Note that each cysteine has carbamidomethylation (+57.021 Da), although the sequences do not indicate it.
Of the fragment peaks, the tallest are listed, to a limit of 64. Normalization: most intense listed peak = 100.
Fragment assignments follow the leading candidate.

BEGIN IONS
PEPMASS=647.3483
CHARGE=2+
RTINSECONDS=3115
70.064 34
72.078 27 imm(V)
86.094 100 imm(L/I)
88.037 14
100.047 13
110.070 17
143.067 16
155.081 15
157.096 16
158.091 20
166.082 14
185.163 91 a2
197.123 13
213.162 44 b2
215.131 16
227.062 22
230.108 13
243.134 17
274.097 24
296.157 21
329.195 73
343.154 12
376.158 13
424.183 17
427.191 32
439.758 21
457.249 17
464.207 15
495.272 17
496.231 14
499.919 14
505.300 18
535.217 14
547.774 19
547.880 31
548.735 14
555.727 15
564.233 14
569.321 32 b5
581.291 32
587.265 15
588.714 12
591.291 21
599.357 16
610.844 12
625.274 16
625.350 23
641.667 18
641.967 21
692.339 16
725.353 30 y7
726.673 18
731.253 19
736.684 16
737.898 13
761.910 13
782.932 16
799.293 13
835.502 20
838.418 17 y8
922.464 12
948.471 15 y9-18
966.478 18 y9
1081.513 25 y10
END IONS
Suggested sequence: LVDQLGDAFSTK
Assignment confidence: strong
Mods: none
Chemical formula: C57H92N14O20
Calculated mass: 1292.6612 Da
Error: +16.1 ppm
Share of listed intensity explained: 29%
Cleavages seen: 4 of 11
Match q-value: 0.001
From protein: Xylulose kinase (L484_025515, W9RWY8)
Protein positions: 857-868

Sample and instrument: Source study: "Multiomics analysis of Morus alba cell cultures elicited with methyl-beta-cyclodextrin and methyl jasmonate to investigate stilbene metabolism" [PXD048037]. Sample organism: Morus alba. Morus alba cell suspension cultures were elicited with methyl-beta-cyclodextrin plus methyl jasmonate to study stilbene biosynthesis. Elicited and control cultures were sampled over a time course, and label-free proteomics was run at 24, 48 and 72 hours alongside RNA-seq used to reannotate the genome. Sample details: material: suspension culture cells; extract: total protein, phenol extraction, tryptic digest; time: 24 h. Protease: trypsin. Data were collected with CID fragmentation on 6550 iFunnel Q-TOF LC/MS.